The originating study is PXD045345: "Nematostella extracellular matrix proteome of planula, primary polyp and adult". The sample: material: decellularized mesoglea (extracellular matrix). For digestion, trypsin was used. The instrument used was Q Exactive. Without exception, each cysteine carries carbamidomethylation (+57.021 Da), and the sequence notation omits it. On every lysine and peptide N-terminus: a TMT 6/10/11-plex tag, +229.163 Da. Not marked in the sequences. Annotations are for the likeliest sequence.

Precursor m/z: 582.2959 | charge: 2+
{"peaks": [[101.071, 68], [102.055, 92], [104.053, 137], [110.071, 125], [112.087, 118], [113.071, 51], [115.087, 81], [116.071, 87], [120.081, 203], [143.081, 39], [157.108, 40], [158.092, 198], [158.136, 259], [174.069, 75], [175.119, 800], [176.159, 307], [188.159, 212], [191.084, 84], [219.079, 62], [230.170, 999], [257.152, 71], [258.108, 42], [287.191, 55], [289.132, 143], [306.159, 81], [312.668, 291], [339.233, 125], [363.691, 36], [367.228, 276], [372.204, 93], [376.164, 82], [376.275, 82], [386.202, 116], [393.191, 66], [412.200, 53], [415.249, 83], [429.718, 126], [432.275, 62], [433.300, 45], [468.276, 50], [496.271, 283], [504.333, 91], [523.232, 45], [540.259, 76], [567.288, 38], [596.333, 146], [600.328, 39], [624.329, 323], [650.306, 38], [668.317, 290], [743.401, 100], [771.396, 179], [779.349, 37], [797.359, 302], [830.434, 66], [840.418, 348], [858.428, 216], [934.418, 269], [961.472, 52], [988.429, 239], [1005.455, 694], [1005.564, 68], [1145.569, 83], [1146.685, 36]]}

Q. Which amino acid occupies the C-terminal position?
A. Arginine (R).

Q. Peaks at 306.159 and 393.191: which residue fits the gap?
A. The two peaks differ by 87.032; this matches serine (S), residue mass 87.032.

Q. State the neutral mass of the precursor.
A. 1162.577 Da, obtained as 2 × (m/z − 1.00728).

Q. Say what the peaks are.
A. 175.119 -> y1 | 306.159 -> y2 | 393.191 -> y3 | 540.259 -> y4 | 668.317 -> y5 | 797.359 -> y6 | 367.228 -> b1 | 496.271 -> b2 | 624.329 -> b3 | 771.396 -> b4 | 386.202 -> b4²⁺ | 858.428 -> b5 | 429.718 -> b5²⁺ | 157.108 -> y1-H2O | 158.092 -> y1-NH3 | 289.132 -> y2-NH3 | 376.164 -> y3-NH3 | 523.232 -> y4-NH3 | 650.306 -> y5-H2O | 779.349 -> y6-H2O | 840.418 -> b5-H2O | 339.233 -> a1 | 468.276 -> a2 | 596.333 -> a3 | 743.401 -> a4 | 830.434 -> a5 | 191.084 -> SM-CO internal | 219.079 -> SM internal | 258.108 -> EQ internal | 101.071 -> imm. Q | 102.055 -> imm. E | 104.053 -> imm. M | 110.071 -> imm. H | 112.087 -> imm. R-NH3 | 120.081 -> imm. F | 230.170 -> whole tag

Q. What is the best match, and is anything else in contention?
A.
1) HEQFSMR [99%]